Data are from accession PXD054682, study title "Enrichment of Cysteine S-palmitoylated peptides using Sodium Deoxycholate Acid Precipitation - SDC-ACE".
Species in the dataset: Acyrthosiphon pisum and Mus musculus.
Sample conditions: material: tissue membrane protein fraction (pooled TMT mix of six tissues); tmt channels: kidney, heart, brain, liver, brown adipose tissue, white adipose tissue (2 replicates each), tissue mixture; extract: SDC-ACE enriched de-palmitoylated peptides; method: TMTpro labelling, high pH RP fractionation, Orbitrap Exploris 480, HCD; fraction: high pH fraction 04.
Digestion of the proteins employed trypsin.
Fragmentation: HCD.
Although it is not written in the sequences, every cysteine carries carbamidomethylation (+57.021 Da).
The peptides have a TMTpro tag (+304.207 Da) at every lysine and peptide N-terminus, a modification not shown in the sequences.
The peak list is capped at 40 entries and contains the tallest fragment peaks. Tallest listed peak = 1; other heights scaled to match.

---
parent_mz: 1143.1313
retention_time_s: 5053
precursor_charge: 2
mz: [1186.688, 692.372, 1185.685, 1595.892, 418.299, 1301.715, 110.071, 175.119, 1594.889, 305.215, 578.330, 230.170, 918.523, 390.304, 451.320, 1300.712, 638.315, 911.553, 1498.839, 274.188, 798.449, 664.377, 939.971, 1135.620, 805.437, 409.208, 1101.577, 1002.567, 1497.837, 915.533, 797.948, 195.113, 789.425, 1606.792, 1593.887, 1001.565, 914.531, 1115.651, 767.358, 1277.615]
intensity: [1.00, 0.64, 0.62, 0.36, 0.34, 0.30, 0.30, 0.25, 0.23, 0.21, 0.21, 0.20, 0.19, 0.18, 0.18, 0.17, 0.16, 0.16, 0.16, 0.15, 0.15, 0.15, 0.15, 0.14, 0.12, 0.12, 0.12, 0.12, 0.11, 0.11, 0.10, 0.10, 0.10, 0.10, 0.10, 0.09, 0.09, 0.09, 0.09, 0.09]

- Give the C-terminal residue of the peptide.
  Residue: arginine (R).

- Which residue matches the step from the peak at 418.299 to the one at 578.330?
  They sit 160.031 apart, and that matches cysteine (C) with carbamidomethylation (residue mass 160.031).

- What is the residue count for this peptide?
  Residues: 18.

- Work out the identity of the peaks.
  * 175.12 = y1
* 274.19 = y2
* 914.53 = y8
* 1001.57 = y9
* 1185.69 = y11
* 1300.71 = y12
* 1593.89 = y15
* 418.30 = b1
* 578.33 = b2
* 692.37 = b3
* 789.43 = b4
* 390.30 = a1
* 664.38 = a3
* 409.21 = PPVN(+0.98) internal
* 305.22 = whole tag
* 1002.57 = y9 13C

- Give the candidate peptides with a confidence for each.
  {"LCNPPVN(+0.98)AISPTVITEVR": "near certain, 99%"}

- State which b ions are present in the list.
  b1, b2, b3 and b4.